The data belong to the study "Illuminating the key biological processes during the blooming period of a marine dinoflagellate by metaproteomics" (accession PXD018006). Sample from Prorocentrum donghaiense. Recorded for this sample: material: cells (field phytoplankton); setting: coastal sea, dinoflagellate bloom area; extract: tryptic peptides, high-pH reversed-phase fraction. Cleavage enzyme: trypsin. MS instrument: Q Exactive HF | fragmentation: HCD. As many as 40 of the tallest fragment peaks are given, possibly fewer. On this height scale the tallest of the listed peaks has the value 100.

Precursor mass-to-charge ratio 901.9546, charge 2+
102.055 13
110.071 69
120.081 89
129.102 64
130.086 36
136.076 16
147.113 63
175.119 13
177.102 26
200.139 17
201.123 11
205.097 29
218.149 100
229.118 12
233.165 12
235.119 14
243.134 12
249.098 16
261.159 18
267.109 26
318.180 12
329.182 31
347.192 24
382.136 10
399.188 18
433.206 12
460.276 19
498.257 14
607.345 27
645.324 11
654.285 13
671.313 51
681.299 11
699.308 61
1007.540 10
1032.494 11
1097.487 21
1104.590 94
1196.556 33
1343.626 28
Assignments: 147.113 = y1 +K | 218.149 = y2 +A | 347.192 = y3 +E | 460.276 = y4 +L | 607.345 = y5 +F | 1007.540 = y9 | 1104.590 = y10 +P | 205.097 = b2 +GF | 318.180 = b3 +L | 433.206 = b4 +D | 699.308 = b6 +EH | 1097.487 = b10 | 1196.556 = b11 +V | 1343.626 = b12 +F | 129.102 = y1-H2O | 130.086 = y1-NH3 | 200.139 = y2-H2O | 201.123 = y2-NH3 | 329.182 = y3-H2O | 681.299 = b6-H2O | 177.102 = a2 | 671.313 = a6 | 229.118 = internal-LD | 233.165 = internal-FL-CO | 235.119 = internal-HP | 243.134 = internal-LE | 249.098 = internal-EH-H2O | 261.159 = internal-FL | 267.109 = internal-EH | 382.136 = internal-DEH | 399.188 = internal-PTEA | 498.257 = internal-PTEAV | 645.324 = internal-PTEAVF | 102.055 = imm(E) | 110.071 = imm(H) | 120.081 = imm(F)
Peptide: GFLDEHPTEAVFLEAK
Estimated confidence: very strong, 99%
Molecular formula: C83H123N19O26; Calculated mass: 1801.8887 Da; Mass error: +3.3 ppm; Intensity explained: 95%; Backbone bonds with an ion: 11 of 15; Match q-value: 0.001; From protein: Phosphatidylinositol-specific phospholipase C X domain-containing protein (PCOR1329_LOCUS34619, A0ABN9T1F5); Residues: 1018-1033